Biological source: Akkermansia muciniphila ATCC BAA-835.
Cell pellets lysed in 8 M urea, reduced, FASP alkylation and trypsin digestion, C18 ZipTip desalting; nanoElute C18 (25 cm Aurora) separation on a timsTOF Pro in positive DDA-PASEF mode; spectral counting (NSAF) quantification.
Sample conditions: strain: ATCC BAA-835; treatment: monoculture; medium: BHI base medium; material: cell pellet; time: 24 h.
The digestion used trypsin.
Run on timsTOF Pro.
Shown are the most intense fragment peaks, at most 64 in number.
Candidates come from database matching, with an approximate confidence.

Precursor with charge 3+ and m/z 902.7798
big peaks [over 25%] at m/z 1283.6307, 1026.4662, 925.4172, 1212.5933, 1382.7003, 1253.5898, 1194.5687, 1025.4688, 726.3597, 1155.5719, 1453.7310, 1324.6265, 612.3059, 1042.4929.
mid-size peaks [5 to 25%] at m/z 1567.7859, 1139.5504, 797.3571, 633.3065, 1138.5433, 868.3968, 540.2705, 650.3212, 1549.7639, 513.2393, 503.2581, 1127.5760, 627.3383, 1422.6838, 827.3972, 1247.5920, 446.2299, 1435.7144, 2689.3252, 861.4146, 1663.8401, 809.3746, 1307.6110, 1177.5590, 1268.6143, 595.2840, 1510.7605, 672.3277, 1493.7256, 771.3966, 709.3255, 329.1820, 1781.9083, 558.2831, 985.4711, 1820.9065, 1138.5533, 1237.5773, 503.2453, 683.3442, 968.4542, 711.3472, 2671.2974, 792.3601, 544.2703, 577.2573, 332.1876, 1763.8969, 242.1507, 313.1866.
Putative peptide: IQANNANTGTGIGAVAGGLTGAM[Oxidation]FGGGNAK, very strong, 99%
Chemical formula: C112H184N36O40S
Precursor error: -0.6 ppm
Matched intensity: 81%
Bonds covered: 22 of 29
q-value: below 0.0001
From protein: 17 kDa surface antigen (Amuc_1310, B2URP9)
Observed mass: 2705.318 Da
Stretches of unproven order: I1-Q2, N4-A6, G9-T10, N28-K30
Explained peaks: b14 = 1283.6307, y11 = 1026.4662, y10 = 925.4172, b13 = 1212.5933, b15 = 1382.7003, y14 = 1253.5898, b13-H2O = 1194.5687, b11-NH3 = 1025.4688, b7 = 726.3597, b12 = 1155.5719, b16 = 1453.7310, y15 = 1324.6265, b6 = 612.3059, b11 = 1042.4929, b18 = 1567.7859, y12 = 1139.5504, y8 = 797.3571, y9 = 868.3968, y7 = 650.3212, b18-H2O = 1549.7639, y6 = 503.2581, a12 = 1127.5760, b8 = 827.3972, y5 = 446.2299, b16-H2O = 1435.7144, y10-CH4SO = 861.4146, b19-NH3 = 1663.8401, y15-NH3 = 1307.6110, b6-NH3 = 595.2840, b17 = 1510.7605, b17-NH3 = 1493.7256, b7-NH3 = 709.3255, internal GTGI = 329.1820, b20 = 1781.9083, b10 = 985.4711, b21-H2O = 1820.9065, b12-NH3 = 1138.5533, y3 = 332.1876, b20-H2O = 1763.8969, b2 = 242.1507, b3 = 313.1866